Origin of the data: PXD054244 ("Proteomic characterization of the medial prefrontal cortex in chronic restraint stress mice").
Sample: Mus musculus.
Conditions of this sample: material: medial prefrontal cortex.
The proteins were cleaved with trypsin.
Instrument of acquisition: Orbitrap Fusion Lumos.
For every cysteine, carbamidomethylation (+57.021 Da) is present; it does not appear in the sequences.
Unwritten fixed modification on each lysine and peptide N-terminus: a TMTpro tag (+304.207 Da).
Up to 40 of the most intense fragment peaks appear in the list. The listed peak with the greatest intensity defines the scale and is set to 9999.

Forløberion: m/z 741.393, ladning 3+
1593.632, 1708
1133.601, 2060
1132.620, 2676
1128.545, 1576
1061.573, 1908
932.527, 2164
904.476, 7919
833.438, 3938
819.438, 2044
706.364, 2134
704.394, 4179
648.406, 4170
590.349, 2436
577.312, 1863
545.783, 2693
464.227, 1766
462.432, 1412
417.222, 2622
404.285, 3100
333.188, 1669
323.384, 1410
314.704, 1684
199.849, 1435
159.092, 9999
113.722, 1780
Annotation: 333.188 (y_3 +GTR); 464.227 (y_4 +M); 577.312 (y_5 +L); 706.364 (y_6 +E); 819.438 (y_7 +L); 932.527 (y_8 +L); 1061.573 (y_9 +E); 1132.620 (y_10 +A); 590.349 (b_3 +DGL); 704.394 (b_4 +N); 833.438 (b_5 +E); 904.476 (b_6 +A); 159.092 (immonium W)
Interpretation: DGLNEAWAELLELMGTR
Match probability: 99%
Calculated mass: 2221.1374 Da
Bond coverage: 12 of 16
Source protein: Spectrin beta chain (Sptbn4, Q8VIE5)
Species: Mus musculus
Neutral mass: 2221.157 Da
Order taken from the database: D1-L3, G15-R17